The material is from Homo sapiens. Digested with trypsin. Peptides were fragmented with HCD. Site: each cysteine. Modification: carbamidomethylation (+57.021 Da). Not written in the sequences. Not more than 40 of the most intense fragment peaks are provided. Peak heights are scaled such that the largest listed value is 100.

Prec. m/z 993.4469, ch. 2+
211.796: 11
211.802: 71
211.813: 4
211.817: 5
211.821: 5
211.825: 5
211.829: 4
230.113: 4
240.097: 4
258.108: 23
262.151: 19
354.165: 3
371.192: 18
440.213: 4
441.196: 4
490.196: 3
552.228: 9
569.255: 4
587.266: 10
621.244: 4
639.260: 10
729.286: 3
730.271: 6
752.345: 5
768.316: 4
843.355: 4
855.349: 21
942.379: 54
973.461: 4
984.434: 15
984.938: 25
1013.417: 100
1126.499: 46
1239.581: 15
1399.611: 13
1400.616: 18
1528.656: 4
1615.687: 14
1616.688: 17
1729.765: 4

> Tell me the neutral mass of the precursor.
1984.879 Da, calculated as (m/z − 1.00728) × 2.

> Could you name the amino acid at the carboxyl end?
Residue: arginine (R).

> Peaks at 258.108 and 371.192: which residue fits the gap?
A residue mass of 113.084, that of leucine or isoleucine (L/I), matches the observed gap of 113.084.

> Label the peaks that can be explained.
230.113: a2, 240.097: b2-H2O, 258.108: b2, 262.151: y2, 354.165: b3-NH3, 371.192: b3, 440.213: b4-H2O, 441.196: b4-NH3, 490.196: int ISEC, 569.255: b5-H2O, 587.266: b5, 621.244: y5, 729.286: b6-H2O, 730.271: b6-NH3, 768.316: y6, 843.355: b7-NH3, 855.349: y7, 942.379: y8, 973.461: b8, 984.434: prec-H2O²⁺, 984.938: prec-H2O²⁺ iso1, 1013.417: y9, 1126.499: y10, 1239.581: y11, 1399.611: y12, 1400.616: y12 iso1, 1528.656: y13, 1615.687: y14, 1616.688: y14 iso1

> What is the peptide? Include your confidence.
QEISECLIASSFEDDSR, probability 99%

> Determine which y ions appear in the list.
y2, y5, y6, y7, y8, y9, y10, y11, y12, y13 and y14.

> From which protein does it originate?
MAX gene-associated protein (MGA, Q8IWI9), residues 350 to 366.